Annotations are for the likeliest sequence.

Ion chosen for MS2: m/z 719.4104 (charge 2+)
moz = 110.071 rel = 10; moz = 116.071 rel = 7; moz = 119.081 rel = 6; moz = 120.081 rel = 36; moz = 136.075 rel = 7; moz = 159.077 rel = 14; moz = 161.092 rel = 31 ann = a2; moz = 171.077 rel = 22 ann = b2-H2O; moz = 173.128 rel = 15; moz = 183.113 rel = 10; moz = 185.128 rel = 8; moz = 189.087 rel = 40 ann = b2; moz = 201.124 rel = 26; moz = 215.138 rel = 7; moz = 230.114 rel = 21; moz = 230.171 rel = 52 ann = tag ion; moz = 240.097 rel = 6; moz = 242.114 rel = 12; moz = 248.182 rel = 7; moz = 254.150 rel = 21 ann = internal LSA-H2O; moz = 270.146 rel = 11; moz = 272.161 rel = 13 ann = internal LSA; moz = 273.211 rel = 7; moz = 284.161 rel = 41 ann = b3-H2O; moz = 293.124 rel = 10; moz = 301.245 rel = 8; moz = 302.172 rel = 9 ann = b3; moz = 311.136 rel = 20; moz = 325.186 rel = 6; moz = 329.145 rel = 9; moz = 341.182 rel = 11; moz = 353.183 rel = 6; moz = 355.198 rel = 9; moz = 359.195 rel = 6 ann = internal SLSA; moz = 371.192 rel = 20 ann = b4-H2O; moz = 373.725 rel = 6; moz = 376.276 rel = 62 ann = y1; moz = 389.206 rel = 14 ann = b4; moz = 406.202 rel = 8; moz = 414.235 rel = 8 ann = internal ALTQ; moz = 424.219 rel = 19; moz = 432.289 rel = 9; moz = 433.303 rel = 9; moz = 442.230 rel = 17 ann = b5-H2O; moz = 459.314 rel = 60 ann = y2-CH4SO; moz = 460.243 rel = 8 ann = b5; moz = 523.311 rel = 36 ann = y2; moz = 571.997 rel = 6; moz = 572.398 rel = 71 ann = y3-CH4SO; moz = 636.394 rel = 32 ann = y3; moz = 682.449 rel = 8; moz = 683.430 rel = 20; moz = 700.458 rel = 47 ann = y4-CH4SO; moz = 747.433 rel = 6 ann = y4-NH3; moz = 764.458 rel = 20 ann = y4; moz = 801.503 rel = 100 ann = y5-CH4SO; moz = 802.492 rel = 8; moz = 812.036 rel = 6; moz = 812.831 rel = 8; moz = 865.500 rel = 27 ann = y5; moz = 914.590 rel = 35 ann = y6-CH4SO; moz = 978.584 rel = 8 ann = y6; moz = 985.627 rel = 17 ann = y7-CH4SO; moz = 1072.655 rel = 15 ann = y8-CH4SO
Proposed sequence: TSLSALTQLM(ox)K(tmt)
Chance of being right: 99%
Backbone bonds with an ion: 9 of 10
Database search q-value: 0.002
Species: Mus musculus
Measured neutral mass: 1436.806 Da

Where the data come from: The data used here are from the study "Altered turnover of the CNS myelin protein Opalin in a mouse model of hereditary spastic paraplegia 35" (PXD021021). Sample source (organism): Mus musculus. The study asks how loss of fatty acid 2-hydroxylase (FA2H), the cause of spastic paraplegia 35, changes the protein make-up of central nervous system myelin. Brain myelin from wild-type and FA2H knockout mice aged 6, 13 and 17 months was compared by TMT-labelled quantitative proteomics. Sample details: material: brain myelin; mixed conditions: wild type and FA2H knockout at 6, 13 and 17 months. enzyme=trypsin. The measurements were made on LTQ Orbitrap Velos. The software merged each recognised isotope cluster into one peak at charge 1.